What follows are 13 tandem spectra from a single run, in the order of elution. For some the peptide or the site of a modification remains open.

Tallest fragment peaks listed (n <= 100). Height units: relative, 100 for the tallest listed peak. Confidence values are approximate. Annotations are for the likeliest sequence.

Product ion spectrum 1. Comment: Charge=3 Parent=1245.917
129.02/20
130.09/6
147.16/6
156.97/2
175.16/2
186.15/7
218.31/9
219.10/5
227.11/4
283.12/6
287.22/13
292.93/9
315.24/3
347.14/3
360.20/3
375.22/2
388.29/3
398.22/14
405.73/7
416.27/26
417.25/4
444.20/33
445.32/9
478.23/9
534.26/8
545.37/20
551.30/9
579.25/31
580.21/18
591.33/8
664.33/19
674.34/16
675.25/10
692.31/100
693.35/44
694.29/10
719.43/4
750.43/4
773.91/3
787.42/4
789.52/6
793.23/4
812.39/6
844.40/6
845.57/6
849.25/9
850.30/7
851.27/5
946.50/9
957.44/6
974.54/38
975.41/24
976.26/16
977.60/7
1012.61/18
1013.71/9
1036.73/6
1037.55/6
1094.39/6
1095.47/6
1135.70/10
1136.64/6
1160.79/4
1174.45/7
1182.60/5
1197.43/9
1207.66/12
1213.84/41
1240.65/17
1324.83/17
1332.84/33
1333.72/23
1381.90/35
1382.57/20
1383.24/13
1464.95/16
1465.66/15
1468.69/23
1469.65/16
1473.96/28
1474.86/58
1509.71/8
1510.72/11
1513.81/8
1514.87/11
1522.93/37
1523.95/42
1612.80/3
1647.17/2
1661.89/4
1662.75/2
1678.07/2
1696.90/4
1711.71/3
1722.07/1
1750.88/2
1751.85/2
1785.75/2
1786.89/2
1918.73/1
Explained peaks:
147.16,y1 +K
218.31,y2 +A
347.14,y3 +E
444.20,y4 +P
545.37,y5 +T
674.34,y6 +E
787.42,y7 +L
844.40,y8 +G
1012.61,y10 +PA
1696.90,y16
849.25,y16^2+
1381.90,y26^2+
1522.93,y29^2+ +PGQ
287.22,b3 +TGK
416.27,b4 +E
579.25,b5 +Y
692.31,b6 +I
789.52,b7 +P
974.54,b9 +GQ
1135.70,y22-98^2+
1513.81,y29-18^2+
398.22,b4-18
957.44,b9-17
388.29,a4
551.30,a5
664.33,a6
946.50,a9
1197.43,b34^3+ or b22^2+
1332.84,y26-98^2+ or y25^2+
1465.66,y28-17^2+ or y28-18^2+
1473.96,y29-98^2+ or y28^2+
417.25,b4 isotope
445.32,y4 isotope
693.35,b6 isotope
975.41,b9 isotope
1013.71,y10 isotope
Interpretation: TGKEYIPGQPPLSQSSDSS(ph)PTRNSEPAGLETPEAK
Certainty: tentative, 50%
Next best: TGKEYIPGQPPLSQSSDS(ph)SPTRNSEPAGLETPEAK - doubtful, 20%; TGKEYIPGQPPLSQS(ph)SDSSPTRNSEPAGLETPEAK - doubtful, 10%; TGKEYIPGQPPLS(ph)QSSDSSPTRNSEPAGLETPEAK - doubtful, 10%
Precursor neutral mass: 3734.729 Da

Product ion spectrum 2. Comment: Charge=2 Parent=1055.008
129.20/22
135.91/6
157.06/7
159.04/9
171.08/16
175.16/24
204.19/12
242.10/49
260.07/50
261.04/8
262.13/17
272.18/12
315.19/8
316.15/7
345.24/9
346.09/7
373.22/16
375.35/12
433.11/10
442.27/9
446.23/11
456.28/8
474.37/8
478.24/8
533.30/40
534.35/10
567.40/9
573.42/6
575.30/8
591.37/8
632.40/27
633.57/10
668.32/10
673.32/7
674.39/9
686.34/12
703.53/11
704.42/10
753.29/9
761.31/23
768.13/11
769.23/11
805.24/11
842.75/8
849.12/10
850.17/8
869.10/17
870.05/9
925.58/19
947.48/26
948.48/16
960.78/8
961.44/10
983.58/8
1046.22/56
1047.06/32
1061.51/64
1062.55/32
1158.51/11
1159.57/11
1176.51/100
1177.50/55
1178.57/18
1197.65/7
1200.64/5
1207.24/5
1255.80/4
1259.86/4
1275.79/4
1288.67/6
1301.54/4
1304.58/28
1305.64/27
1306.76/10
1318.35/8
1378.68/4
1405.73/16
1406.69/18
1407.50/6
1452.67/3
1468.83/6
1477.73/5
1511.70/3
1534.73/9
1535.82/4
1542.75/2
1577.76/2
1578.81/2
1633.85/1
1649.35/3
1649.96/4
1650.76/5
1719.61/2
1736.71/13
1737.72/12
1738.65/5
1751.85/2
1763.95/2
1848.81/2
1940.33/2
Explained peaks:
175.16,y1 +R
262.13,y2 +S
375.35,y3 +L
446.23,y4 +A
533.30,y5 +S
632.40,y6 +V
761.31,y7 +E
947.48,y8 +W
1062.55,y9 +N(deam)
1176.51,y10 +N
1304.58,y11 +K
1405.73,y12 +T
703.53,y12^2+
1534.73,y13 +E
768.13,y13^2+
1736.71,y15 +SD
869.10,y15^2+
925.58,y16^2+ +L
961.44,y17^2+ +A
260.07,b3 +TSA
373.22,b4 +L
575.30,b6 +SD
805.24,b8 +ET
1477.73,b13
157.06,y1-18
1158.51,y10-18
1159.57,y10-17
171.08,b2-18
242.10,b3-18
442.27,b5-18
686.34,b7-18
345.24,a4
1046.22,precursor-18^2+
159.04,imm(W)
534.35,y5 isotope
633.57,y6 isotope
948.48,y8 isotope
1177.50,y10 isotope
1305.64,y11 isotope
1535.82,y13 isotope
1737.72,y15 isotope
Interpretation: TSALSDETKNN(deam)WEVSALSR
Certainty: tentative, 50%
Next best: TSALSDETKN(deam)NWEVSALSR - tentative, 45%
Precursor neutral mass: 2108.001 Da

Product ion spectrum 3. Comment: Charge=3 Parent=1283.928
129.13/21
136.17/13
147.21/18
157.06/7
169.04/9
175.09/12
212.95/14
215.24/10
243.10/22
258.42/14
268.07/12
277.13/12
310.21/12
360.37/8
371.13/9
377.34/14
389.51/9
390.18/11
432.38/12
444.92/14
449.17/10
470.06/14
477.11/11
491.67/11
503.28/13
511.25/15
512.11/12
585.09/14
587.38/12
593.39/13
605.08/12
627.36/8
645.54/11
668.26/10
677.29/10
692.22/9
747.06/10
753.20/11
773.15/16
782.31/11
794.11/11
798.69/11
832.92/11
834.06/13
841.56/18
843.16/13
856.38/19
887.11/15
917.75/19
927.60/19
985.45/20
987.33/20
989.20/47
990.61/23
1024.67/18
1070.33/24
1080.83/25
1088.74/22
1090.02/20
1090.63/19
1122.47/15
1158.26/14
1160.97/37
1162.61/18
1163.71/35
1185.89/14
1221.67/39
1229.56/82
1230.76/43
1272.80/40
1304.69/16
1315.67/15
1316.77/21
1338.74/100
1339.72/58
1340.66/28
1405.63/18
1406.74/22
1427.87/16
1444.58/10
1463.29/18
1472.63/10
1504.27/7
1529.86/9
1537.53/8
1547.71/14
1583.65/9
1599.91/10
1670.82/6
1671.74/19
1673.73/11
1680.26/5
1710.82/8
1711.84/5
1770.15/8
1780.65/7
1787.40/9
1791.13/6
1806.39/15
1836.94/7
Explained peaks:
147.21,y1 +K
927.60,y9
1472.63,y14
432.38,b3 +FKR
747.06,b13^2+
782.31,b14^2+ +A
989.20,b19^2+
1024.67,b20^2+ +A
1160.97,b23^2+ +NGT
129.13,y1-18
371.13,y3-18
1670.82,y17-17
511.25,b4-18
1529.86,y15 or b31-18^2+
1787.40,y36^2+ or b36^2+
Interpretation: FKRPQFSPTGDCQAEAAAAANGTGGEEDDGPAAELLEK as its M+1 isotope
Certainty: leaning, 80%
Next best: FKRPQFSPTGDCQAEAAAAAN[+0.9840]GTGGEEDDGPAAELLEK - doubtful, 10%
Precursor neutral mass: 3848.762 Da (M+1 peak)

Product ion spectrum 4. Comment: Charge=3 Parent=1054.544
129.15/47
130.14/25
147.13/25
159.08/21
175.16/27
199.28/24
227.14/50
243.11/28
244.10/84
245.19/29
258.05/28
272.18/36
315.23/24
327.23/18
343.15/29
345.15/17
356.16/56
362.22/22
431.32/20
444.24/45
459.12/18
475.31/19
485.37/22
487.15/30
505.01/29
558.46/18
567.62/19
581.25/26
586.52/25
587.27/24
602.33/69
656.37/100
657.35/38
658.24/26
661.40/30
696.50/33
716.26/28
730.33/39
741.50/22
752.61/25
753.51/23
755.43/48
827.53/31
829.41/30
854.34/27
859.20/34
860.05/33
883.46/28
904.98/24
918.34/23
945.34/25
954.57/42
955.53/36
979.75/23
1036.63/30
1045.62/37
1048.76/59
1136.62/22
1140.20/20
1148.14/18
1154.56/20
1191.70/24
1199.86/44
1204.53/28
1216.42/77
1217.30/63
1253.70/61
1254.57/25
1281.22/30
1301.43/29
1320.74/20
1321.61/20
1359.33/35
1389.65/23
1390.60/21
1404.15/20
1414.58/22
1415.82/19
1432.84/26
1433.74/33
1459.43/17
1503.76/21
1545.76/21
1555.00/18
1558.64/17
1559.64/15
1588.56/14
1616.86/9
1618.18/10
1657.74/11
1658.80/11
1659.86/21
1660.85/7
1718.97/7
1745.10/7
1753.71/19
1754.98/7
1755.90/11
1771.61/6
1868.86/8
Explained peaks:
147.13,y1 +K
244.10,y2 +P
315.23,y3 +A
444.24,y4 +E
656.37,y6 +PD
755.43,y7 +V
883.46,y8 +K
954.57,y9 +A
1154.56,y11 +SL
1558.64,y15
1657.74,y16 +V
829.41,y16^2+
1216.42,y23^2+
227.14,b2 +PE
356.16,b3 +E
487.15,b4 +M
602.33,b5 +D
730.33,b6 +K
827.53,b7 +P
1253.70,b11
1503.76,b13 +HL
752.61,b13^2+
859.20,b15^2+ +VD
1359.33,b25^2+
1459.43,b27^2+ +EA
129.15,y1-18
1136.62,y11-18
657.35,y6 isotope
1254.57,b11 isotope
1559.64,y15 isotope
1658.80,y16 isotope
Interpretation: PEEMDKPLISLHLVDSDSSLAKVPDEAPK as its M+1 isotope
Certainty: confident, 99%
Next best: -
Calculated mass: 3159.6009 Da
Precursor neutral mass: 3160.610 Da (M+1 peak)

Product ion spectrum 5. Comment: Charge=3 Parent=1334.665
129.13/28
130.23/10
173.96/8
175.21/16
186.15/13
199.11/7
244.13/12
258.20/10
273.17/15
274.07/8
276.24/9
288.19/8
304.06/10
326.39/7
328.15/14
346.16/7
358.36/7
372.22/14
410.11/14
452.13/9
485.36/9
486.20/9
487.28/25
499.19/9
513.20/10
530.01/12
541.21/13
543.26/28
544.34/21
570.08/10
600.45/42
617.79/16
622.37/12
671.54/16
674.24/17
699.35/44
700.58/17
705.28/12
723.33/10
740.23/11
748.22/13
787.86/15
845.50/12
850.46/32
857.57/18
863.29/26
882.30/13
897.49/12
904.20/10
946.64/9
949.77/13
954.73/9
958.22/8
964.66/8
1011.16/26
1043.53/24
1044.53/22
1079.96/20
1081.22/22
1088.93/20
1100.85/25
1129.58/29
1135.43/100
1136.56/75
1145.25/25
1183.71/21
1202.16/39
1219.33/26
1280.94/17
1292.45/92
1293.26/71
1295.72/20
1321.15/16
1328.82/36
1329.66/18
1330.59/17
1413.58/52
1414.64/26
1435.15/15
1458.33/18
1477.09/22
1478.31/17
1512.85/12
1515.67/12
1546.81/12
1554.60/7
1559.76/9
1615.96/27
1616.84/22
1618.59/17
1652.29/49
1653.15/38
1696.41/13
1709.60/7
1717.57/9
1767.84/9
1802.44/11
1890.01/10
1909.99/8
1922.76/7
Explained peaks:
175.21,y1 +R
543.26,y5
857.57,y7 +KW
1413.58,y12
1546.81,y25^2+
1652.29,y27^2+ +PN
244.13,b3 +VSG
372.22,b4 +K
487.28,b5 +D
600.45,b6 +L
699.35,b7 +V
1202.16,b21^2+
1515.67,b26^2+
328.15,y3-17
1328.82,precursor-18^3+
1414.64,y12 isotope
Interpretation: VSGKDLVPNHLSYYLYN(deam)HVAMWPEQSDKWPTAVR
Certainty: tentative, 60%
Next best: VSGKDLVPN(deam)HLSYYLYNHVAMWPEQSDKWPTAVR - doubtful, 15%
Precursor neutral mass: 4000.973 Da

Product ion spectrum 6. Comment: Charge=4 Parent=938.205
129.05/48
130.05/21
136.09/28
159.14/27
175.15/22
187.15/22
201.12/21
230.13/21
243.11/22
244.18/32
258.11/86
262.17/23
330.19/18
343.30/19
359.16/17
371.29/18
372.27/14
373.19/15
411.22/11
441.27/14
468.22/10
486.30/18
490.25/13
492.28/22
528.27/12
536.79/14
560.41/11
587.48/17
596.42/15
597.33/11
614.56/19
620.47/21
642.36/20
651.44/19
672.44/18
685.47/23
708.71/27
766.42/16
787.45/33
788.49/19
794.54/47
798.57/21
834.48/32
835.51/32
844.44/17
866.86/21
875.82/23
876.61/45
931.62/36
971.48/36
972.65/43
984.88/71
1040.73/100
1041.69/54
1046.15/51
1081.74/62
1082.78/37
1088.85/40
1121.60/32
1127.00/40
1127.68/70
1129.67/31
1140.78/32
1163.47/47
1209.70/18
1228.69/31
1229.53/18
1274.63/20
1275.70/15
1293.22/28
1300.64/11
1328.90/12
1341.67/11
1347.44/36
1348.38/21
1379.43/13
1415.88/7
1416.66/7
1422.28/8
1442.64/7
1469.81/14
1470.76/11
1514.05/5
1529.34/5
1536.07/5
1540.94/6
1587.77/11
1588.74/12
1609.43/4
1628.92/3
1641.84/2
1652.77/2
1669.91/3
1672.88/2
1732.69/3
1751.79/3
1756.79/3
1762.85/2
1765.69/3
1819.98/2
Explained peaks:
175.15,y1 +R
262.17,y2 +S
492.28,y4 +TE
620.47,y5 +Q
834.48,y7 +TL
971.48,y8 +H
536.79,y9^2+ +T
1300.64,y11 +EV
1415.88,y12 +D
1587.77,y14 +GD
794.54,y14^2+
1040.73,y18^2+
1140.78,y20^2+ +SI
984.88,y26^3+
1046.15,y28^3+ +AL
1088.85,y29^3+ +Q
1127.00,y30^3+ +D
129.05,b2 +AG
258.11,b3 +E
371.29,b4 +L
486.30,b5 +D
685.47,b7 +QA
1469.81,b14
1669.91,b16 +SI
835.51,b16^2+
1756.79,b17 +S
1081.74,b20^2+ +NQY
972.65,b27^3+
1163.47,b32^3+
373.19,y3-18
1732.69,y15-18
468.22,b5-18
1652.77,b16-17
230.13,a3
1641.84,a16
343.30,b7^2+ or a4
798.57,b8 or y21^3+
136.09,imm(Y)
1470.76,b14 isotope
1588.74,y14 isotope
Interpretation: AGELDQALGRPFTLSISNQYGDDEVTHTLQTESR as its M+1 isotope
Certainty: doubtful, 20%
Next best: AGELDQALGRPFTLSISN(deam)QYGDDEVTHTLQTESR - doubtful, 15%; AGELDQALGRPFTLSISNQ(deam)YGDDEVTHTLQTESR - doubtful, 10%
Precursor neutral mass: 3748.791 Da (M+1 peak)

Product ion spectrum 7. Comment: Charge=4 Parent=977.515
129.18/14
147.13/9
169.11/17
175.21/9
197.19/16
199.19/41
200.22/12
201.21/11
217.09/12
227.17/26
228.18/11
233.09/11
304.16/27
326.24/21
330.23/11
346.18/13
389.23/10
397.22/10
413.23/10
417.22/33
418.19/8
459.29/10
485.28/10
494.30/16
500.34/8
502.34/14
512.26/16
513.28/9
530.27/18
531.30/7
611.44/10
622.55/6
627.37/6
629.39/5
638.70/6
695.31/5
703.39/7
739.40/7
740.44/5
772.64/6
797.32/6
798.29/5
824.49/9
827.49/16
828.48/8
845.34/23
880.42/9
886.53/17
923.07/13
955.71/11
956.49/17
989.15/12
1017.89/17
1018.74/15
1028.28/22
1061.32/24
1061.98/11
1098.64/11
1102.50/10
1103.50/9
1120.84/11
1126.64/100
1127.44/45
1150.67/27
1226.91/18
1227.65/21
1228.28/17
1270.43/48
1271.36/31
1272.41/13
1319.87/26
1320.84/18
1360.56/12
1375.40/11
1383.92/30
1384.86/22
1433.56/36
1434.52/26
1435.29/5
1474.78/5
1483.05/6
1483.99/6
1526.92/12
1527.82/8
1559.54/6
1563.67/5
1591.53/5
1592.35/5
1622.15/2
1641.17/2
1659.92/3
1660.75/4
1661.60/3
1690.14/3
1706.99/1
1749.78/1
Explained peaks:
147.13,y1 +K
389.23,y3 +EI
502.34,y4 +I
886.53,y8
1226.91,y23^2+
1270.43,y24^2+ +S
1319.87,y25^2+ +V
880.42,y25^3+
1383.92,y26^2+ +Q
923.07,y26^3+
1433.56,y27^2+ +V
1483.05,y28^2+ +V
1126.64,y32^3+
1227.65,y35^3+ +CEA
227.17,b2 +IL
330.23,b3 +C
459.29,b4 +E
530.27,b5 +A
627.37,b6 +P
956.49,b19^2+
1559.54,b30^2+
129.18,y1-18
485.28,y4-17
512.26,b5-18
199.19,a2
989.15,y28^3+ or y18-18^2+
531.30,b5 isotope
Interpretation: ILCEAPVESVVQVSGTVISRPAGQENPKMPTGEIEIK as its M+1 isotope
Certainty: tentative, 45%
Next best: ILCEAPVESVVQVSGTVISRPAGQEN[+0.9840]PKMPTGEIEIK - doubtful, 30%; ILCEAPVESVVQVSGTVISRPAGQ[+0.9840]ENPKMPTGEIEIK - doubtful, 10%
Precursor neutral mass: 3906.031 Da (M+1 peak)

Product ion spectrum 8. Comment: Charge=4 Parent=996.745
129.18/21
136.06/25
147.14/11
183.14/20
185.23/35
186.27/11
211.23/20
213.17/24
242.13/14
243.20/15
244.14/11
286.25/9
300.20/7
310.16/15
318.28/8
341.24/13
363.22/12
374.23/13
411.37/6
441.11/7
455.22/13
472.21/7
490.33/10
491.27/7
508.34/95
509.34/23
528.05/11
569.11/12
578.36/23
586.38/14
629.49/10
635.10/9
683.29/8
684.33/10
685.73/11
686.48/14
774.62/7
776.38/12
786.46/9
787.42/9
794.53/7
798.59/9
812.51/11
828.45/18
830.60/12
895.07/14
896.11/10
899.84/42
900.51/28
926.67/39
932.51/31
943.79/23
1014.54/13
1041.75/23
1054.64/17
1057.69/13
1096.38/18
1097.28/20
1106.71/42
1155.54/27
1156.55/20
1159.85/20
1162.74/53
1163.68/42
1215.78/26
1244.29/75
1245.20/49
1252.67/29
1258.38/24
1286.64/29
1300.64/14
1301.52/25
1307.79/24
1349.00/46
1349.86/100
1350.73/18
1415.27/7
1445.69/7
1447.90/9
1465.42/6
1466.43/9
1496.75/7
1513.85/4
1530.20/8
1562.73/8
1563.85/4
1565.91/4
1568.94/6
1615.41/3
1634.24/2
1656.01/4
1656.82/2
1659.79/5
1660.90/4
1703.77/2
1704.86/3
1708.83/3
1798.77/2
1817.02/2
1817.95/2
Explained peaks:
147.14,y1 +K
310.16,y2 +Y
411.37,y3 +T
508.34,y4 +P
786.46,y6 +YD
1014.54,y8 +DI
629.49,y10^2+ +KD
926.67,y15^2+
1041.75,y17^2+ +DD
1162.74,y19^2+ +LE
1244.29,y20^2+ +Y
1300.64,y21^2+ +L
1349.00,y22^2+ +P
899.84,y22^3+
943.79,y23^3+ +M
1465.42,y24^2+ +T
1530.20,y25^2+ +E
213.17,b2 +VL
341.24,b3 +Q
455.22,b4 +N
684.33,b7 +GGD
812.51,b8 +K
1054.64,b10 +LE
528.05,b10^2+
1155.54,b11 +T
578.36,b11^2+
1286.64,b12 +M
1496.75,b14 +PL
1659.79,b15 +Y
830.60,b15^2+
129.18,y1-18
490.33,y4-18
794.53,b8-18
1057.69,b19-18^2+
185.23,a2
136.06,imm(Y)
509.34,y4 isotope
1156.55,b11 isotope
1660.90,b15 isotope
Interpretation: VLQNGGDKLETMPLYLEDDIRPDIKDDIYDPTYK as its M+1 isotope
Certainty: tentative, 55%
Next best: -
Precursor neutral mass: 3982.951 Da (M+1 peak)

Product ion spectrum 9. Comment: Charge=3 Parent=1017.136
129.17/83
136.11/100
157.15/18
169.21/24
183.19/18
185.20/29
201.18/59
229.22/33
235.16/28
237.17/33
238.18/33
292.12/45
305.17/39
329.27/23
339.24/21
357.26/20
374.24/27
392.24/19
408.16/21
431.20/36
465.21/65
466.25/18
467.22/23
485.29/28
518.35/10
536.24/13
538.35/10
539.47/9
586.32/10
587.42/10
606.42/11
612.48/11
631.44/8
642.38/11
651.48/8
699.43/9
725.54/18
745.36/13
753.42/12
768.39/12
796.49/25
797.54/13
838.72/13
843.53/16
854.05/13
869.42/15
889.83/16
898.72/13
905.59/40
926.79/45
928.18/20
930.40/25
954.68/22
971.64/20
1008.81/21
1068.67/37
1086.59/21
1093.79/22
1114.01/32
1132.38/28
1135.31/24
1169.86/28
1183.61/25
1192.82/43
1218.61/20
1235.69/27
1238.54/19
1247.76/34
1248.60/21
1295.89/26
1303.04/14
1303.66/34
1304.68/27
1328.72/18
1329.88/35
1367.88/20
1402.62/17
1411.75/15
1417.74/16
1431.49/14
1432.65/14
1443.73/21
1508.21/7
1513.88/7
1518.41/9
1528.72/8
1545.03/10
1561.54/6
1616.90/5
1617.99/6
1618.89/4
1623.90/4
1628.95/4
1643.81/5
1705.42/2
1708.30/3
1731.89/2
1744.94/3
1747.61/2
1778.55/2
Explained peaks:
518.35,y4
631.44,y5 +I
843.53,y7 +PD
930.40,y8 +S
1303.66,y11 +PYL
889.83,y16^2+
1247.76,y22^2+
229.22,b2 +DI
392.24,b3 +Y
1431.49,b12
129.17,y1-18
201.18,a2
136.11,imm(Y)
1304.68,y11 isotope
1432.65,b12 isotope
Interpretation: DIYYNNMEEVCGGEKPYLSPDILEEK as its M+1 isotope
Certainty: tentative, 55%
Next best: -
Precursor neutral mass: 3048.386 Da (M+1 peak)

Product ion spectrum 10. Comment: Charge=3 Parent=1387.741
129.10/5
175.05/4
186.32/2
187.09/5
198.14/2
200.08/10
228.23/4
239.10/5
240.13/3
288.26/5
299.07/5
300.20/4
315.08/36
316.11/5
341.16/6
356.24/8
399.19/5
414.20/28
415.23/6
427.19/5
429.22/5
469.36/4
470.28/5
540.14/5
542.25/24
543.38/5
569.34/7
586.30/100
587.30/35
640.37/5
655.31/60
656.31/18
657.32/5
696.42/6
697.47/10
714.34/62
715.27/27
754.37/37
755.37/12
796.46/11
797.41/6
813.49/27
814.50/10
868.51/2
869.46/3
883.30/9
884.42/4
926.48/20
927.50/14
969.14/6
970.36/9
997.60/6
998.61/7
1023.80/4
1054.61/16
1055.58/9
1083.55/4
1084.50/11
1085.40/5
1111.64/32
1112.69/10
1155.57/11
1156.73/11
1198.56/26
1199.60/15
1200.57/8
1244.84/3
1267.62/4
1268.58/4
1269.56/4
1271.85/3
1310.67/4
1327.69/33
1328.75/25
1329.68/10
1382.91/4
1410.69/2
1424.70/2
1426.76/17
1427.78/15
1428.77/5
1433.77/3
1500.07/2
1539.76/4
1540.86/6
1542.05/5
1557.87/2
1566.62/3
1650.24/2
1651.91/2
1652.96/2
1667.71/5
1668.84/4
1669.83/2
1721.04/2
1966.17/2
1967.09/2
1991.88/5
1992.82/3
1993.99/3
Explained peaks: -
Interpretation: no confident match
Precursor neutral mass: 4160.201 Da

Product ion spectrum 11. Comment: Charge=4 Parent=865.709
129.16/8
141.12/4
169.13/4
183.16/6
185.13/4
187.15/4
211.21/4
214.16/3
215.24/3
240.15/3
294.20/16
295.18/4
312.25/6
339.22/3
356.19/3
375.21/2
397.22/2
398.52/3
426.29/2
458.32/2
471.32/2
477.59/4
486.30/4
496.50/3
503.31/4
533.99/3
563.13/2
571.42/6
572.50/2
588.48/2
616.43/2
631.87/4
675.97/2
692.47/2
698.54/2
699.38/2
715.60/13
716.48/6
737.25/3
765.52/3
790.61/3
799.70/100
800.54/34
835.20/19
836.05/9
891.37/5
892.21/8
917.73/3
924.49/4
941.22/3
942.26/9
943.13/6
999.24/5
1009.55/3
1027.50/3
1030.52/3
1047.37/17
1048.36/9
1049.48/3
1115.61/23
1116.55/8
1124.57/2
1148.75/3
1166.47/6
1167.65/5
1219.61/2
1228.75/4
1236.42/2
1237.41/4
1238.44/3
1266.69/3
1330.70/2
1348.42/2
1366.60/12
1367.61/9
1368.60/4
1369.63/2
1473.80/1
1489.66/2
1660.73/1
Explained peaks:
458.32,y4
571.42,y5 +L
715.60,y13^2+
799.70,y15^2+ +PA
835.20,y16^2+ +A
942.26,y18^2+ +TL
1047.37,y20^2+ +PL
426.29,b5
765.52,b8 +PLE
1009.55,b10 +ED
1124.57,b11 +D
1237.41,b12 +L
1366.60,b13 +E
183.16,b2-18
572.50,y5 isotope
1238.44,b12 isotope
1367.61,b13 isotope
Interpretation: EAPAGPLEEDDLEPLTLAPAPAPRPPQDLIGLR as its M+1 isotope
Certainty: tentative, 45%
Next best: EAPAGPLEEDDLEPLTLAPAPAPRPPQ(deam)DLIGLR - tentative, 40%
Precursor neutral mass: 3458.807 Da (M+1 peak)

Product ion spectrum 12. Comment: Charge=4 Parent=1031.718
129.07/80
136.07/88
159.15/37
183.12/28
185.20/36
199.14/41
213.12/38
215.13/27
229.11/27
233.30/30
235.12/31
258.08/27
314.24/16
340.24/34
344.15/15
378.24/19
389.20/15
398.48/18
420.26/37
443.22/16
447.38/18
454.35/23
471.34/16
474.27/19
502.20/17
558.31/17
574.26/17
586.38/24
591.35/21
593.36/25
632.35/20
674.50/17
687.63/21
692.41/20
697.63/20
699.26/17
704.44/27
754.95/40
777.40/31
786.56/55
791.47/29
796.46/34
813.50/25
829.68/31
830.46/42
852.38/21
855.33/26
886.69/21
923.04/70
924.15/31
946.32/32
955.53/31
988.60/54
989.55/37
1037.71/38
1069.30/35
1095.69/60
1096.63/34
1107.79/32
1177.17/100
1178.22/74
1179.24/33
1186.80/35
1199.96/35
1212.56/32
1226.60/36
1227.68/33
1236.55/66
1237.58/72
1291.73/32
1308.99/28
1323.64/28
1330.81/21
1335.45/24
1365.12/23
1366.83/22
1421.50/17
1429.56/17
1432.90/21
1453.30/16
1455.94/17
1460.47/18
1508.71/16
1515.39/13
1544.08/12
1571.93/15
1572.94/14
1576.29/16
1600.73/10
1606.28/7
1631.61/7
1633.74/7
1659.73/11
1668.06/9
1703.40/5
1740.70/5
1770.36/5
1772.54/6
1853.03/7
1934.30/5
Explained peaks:
420.26,y4
955.53,y9
1236.55,y12 +PAL
687.63,y13^2+ +H
786.56,y15^2+ +PT
923.04,y17^2+ +WS
988.60,y18^2+ +M
692.41,y19^3+ +V
1095.69,y20^2+ +D
1177.17,y21^2+ +Y
1226.60,y22^2+ +V
229.11,b2 +NN
454.35,b4 +KP
697.63,b12^2+
1508.71,b13 +D
754.95,b13^2+
215.13,y2-17
1366.83,b23-18^2+
136.07,imm(Y)
159.15,imm(W)
Interpretation: NNKPLYSFEDNADYVYDVMWSPTHPALFACVDGMGR as its M+1 isotope
Certainty: fairly confident, 85%
Next best: -
Precursor neutral mass: 4122.843 Da (M+1 peak)

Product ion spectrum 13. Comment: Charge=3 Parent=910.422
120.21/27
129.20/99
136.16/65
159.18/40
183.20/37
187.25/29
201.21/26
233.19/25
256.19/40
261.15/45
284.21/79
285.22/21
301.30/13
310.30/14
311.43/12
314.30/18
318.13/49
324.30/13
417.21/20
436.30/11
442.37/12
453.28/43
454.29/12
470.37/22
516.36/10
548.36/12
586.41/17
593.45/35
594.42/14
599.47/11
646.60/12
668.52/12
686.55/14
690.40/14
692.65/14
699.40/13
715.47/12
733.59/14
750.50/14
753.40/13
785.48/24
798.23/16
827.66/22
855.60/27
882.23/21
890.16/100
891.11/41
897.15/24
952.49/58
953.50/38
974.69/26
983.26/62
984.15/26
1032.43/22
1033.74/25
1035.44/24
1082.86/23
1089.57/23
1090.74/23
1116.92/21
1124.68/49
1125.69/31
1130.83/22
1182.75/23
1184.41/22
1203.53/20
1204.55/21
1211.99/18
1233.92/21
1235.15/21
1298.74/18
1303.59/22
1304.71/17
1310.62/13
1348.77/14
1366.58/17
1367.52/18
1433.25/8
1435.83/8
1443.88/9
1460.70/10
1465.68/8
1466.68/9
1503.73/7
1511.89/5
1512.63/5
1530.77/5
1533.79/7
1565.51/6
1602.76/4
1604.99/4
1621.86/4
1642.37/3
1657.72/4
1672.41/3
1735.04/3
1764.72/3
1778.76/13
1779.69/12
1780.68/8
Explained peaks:
593.45,y5
855.60,y7 +FD
952.49,y8 +P
1089.57,y9 +H
1203.53,y10 +N
1366.58,y11 +Y
1465.68,y12 +V
733.59,y12^2+
890.16,y15^2+ +PCL
983.26,y16^2+ +W
1124.68,y18^2+ +PW
261.15,b2 +ME
318.13,b3 +G
417.21,y3-18
690.40,y6-18
1621.86,b13-18
233.19,a2
453.28,a4
120.21,imm(F)
136.16,imm(Y)
159.18,imm(W)
594.42,y5 isotope
953.50,y8 isotope
1367.52,y11 isotope
1466.68,y12 isotope
Interpretation: MEGYPWWPCLVYNHPFDGTFIR as its M+1 isotope
Certainty: fairly confident, 90%
Next best: -
Precursor neutral mass: 2728.244 Da (M+1 peak)

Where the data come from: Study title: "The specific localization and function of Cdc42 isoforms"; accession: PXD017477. The sample originates from Homo sapiens. GFP-Trap pull-down from transfected HEK cell lysates, on-bead trypsin/LysC digestion, C18 StageTip desalting; nanoLC C18 50 cm, 100 min gradient, Orbitrap Fusion with HCD and ion-trap MS/MS; Sequest HT/Proteome Discoverer search results (.msf). Experimental condition: strain: HEK; material: cell lysate; extract: GFP-Trap immunoprecipitation, on-bead trypsin/LysC digest; time: 2 days after transfection. The proteins underwent trypsin digestion. Run on Orbitrap Fusion, fragmented with HCD. The fragment scans are low resolution (about ±0.5 m/z).